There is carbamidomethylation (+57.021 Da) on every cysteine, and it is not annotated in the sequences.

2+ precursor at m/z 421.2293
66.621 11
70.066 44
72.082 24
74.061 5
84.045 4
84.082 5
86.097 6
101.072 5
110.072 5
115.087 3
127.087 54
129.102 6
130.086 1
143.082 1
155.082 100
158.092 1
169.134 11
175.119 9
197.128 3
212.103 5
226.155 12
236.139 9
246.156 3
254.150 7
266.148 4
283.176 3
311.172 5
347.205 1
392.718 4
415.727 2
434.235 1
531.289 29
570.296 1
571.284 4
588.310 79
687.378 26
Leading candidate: GPVGPSTAR - almost certain
Modifications: none
Monoisotopic mass: 840.4454 Da
Error: -1.6 ppm
Backbone bonds with an ion: 8 of 8
Species: Myxococcus xanthus
Precursor neutral mass: 840.444 Da
Residues whose order the peaks leave open: none
Peak annotations:
| m/z | ion |
|---|---|
| 70.066 | P immonium |
| 72.082 | V immonium |
| 74.061 | T immonium |
| 127.087 | a(2) |
| 155.082 | b(2) |
| 158.092 | y(1)-NH3 |
| 169.134 | PV-CO internal |
| 175.119 | y(1) |
| 197.128 | PV internal |
| 226.155 | a(3) |
| 236.139 | b(3)-H2O |
| 246.156 | y(2) |
| 254.150 | b(3) |
| 266.148 | y(5) 2+ |
| 283.176 | a(4) |
| 311.172 | b(4) |
| 347.205 | y(3) |
| 392.718 | y(8) 2+ |
| 434.235 | y(4) |
| 531.289 | y(5) |
| 570.296 | y(6)-H2O |
| 571.284 | y(6)-NH3 |
| 588.310 | y(6) |
| 687.378 | y(7) |

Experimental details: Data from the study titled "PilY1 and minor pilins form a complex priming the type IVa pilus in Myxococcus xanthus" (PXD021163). The material is from Myxococcus xanthus DK 1622. Proteins were subjected to digestion with trypsin. MS/MS acquired on Q Exactive.